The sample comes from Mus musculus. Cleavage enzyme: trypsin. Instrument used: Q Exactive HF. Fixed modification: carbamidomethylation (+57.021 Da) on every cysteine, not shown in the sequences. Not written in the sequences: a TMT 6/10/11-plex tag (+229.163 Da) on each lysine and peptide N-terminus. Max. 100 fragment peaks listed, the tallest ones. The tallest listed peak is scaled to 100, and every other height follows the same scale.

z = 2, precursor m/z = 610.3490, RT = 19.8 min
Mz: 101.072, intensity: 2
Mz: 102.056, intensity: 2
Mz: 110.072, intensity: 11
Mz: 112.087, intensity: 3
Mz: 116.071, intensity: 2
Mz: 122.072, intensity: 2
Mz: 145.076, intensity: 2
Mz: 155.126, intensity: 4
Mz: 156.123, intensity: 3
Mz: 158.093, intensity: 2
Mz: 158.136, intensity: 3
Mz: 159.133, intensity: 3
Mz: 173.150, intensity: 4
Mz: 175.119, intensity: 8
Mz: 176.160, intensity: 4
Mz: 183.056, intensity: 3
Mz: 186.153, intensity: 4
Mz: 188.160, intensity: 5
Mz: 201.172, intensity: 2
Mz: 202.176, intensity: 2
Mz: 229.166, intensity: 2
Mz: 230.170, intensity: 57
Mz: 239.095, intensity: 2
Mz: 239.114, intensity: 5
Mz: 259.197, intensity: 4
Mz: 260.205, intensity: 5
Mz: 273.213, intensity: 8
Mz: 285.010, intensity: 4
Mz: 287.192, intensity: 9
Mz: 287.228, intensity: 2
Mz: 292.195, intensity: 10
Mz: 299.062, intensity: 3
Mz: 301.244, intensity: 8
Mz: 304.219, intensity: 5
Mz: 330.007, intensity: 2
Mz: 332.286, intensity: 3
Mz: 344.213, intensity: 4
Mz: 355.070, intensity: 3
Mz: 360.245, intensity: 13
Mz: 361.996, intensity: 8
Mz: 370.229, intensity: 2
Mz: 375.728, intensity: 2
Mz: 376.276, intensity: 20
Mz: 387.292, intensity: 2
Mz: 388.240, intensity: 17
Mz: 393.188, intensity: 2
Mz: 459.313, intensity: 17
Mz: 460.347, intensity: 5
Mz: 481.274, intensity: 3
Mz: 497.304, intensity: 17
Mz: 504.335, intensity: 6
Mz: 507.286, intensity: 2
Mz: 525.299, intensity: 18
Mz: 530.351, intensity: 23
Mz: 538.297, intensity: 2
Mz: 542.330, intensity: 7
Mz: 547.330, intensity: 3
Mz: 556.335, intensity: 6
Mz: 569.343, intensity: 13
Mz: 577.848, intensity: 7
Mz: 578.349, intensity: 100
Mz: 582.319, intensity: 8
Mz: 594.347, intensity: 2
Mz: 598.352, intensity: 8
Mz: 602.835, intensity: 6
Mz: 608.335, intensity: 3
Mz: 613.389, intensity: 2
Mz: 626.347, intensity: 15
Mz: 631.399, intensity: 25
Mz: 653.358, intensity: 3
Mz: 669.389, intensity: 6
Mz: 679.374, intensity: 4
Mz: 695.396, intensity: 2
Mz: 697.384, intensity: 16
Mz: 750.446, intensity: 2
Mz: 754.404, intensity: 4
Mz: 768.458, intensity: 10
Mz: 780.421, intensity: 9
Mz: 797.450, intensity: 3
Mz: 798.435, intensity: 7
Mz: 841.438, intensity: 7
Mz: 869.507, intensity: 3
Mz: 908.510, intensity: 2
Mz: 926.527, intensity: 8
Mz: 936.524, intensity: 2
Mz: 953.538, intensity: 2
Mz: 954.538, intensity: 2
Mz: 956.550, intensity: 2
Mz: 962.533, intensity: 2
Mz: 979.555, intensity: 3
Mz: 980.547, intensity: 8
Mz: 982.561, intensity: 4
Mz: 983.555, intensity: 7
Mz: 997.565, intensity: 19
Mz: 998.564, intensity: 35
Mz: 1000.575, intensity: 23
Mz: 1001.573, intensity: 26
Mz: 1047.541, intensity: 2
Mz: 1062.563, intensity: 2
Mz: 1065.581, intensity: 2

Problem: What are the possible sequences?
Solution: GTHTAM[+15.9949]K - very high, 99%

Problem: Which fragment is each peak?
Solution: 376.276 -> y(1); 594.347 -> y(3); 695.396 -> y(4); 287.192 -> b(1); 388.240 -> b(2); 525.299 -> b(3); 626.347 -> b(4); 697.384 -> b(5); 459.313 -> y(2)-CH4SO; 530.351 -> y(3)-CH4SO; 631.399 -> y(4)-CH4SO; 768.458 -> y(5)-CH4SO; 869.507 -> y(6)-CH4SO; 370.229 -> b(2)-H2O; 507.286 -> b(3)-H2O; 608.335 -> b(4)-H2O; 679.374 -> b(5)-H2O; 780.421 -> b(6)-CH4SO; 259.197 -> a(1); 360.245 -> a(2); 497.304 -> a(3); 598.352 -> a(4); 669.389 -> a(5); 578.349 -> p-CH4SO++; 110.072 -> immonium H; 230.170 -> tag ion

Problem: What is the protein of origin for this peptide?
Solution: Electron transfer flavoprotein-ubiquinone oxidoreductase, mitochondrial (Etfdh, Q921G7), residues 398 to 404.

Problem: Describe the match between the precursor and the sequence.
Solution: The calculated m/z is 610.3471, so the error is +3.1 ppm.